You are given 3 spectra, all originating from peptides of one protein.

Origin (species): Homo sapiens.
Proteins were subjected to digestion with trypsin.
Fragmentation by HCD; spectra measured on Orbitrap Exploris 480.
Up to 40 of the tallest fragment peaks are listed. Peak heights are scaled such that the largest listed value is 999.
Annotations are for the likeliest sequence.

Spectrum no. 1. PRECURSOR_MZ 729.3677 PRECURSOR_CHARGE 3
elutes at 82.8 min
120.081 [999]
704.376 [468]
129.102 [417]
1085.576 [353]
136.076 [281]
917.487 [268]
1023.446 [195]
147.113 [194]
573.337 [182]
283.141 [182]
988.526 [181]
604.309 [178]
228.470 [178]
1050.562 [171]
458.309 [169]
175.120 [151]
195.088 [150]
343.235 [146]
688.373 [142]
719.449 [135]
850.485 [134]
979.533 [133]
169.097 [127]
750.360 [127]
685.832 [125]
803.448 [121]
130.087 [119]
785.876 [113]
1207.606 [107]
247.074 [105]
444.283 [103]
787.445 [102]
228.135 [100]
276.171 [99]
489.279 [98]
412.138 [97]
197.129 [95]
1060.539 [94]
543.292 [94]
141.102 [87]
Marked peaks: 120.081 imm(F) | 129.102 y1-H2O | 130.087 y1-NH3 | 147.113 y1 | 247.074 b2 | 343.235 y3 | 444.283 y4 | 719.449 y6 | 850.485 y7 | 979.533 y8 | 1023.446 b9 | 1050.562 y9
Top hit: MDFKEDLSGIAEMFKTPVK (prob. 99%)
Further peaks fit a co-eluting peptide: GHNCPKPVLNFYEANFPANVMDVIAR [z=4] - 175.120 y1 | 195.088 b2 | 412.138 b4 | 458.309 y4 | 573.337 y5 | 704.376 y6 | 803.448 y7 | 917.487 y8 | 988.526 y9 | 1060.539 b10 | 1085.576 y10 | 1207.606 b11

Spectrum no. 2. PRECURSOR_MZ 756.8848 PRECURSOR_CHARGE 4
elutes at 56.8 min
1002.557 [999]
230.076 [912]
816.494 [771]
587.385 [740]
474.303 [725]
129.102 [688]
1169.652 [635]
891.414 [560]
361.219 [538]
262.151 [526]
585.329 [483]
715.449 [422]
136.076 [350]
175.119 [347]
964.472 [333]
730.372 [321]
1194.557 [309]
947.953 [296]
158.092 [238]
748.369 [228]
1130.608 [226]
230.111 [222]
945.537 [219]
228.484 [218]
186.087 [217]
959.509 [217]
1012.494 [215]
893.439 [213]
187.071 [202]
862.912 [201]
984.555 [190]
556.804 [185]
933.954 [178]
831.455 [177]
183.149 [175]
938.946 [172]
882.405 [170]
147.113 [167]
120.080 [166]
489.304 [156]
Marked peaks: 136.076 imm(Y) | 158.092 y1-NH3 | 175.119 y1 | 186.087 int. QG | 187.071 int. AD | 230.111 int. QT | 262.151 y2 | 361.219 y3 | 474.303 y4 | 556.804 y10-H2O^2 | 587.385 y5 | 715.449 y6 | 730.372 b7 | 816.494 y7 | 862.912 b16^2 | 882.405 b17-H2O^2 | 891.414 b17^2 | 893.439 b8 | 938.946 b18-H2O^2 | 945.537 y8 | 947.953 b18^2 | 964.472 b9 | 984.555 y9-H2O | 1002.557 y9 | 1130.608 y10 | 1194.557 b11
Top hit: KSGLQTDYATEKESADGLQGETQLLVSR (prob. 99%)

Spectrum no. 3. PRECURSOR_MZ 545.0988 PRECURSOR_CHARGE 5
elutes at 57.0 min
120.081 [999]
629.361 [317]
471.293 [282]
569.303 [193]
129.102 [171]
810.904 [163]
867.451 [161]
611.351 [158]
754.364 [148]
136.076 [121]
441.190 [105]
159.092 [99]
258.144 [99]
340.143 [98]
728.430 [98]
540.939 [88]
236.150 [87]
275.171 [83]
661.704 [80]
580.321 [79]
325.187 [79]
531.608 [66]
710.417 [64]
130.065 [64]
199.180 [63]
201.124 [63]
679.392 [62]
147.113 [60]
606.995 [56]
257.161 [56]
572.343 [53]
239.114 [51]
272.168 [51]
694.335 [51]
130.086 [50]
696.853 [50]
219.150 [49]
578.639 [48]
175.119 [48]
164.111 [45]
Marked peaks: 120.081 imm(F) | 129.102 y1-H2O | 130.086 y1-NH3 | 147.113 y1 | 236.150 y4^2 | 239.114 int. HT | 257.161 y2-H2O | 258.144 y2-NH3 | 275.171 y2 | 325.187 int. PVQ | 340.143 b3 | 441.190 b4 | 471.293 y4 | 540.939 b15^3 | 572.343 y5 | 578.639 b16^3 | 611.351 y6-H2O | 629.361 y6 | 696.853 b13^2 | 710.417 y7-H2O | 728.430 y7 | 754.364 b14^2 | 810.904 b15^2 | 867.451 b16^2
Top hit: AMHTPKPSVGEEKDIIIFVGTPVQK (prob. 99%)

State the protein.
Proliferation marker protein Ki-67 (MKI67, P46013).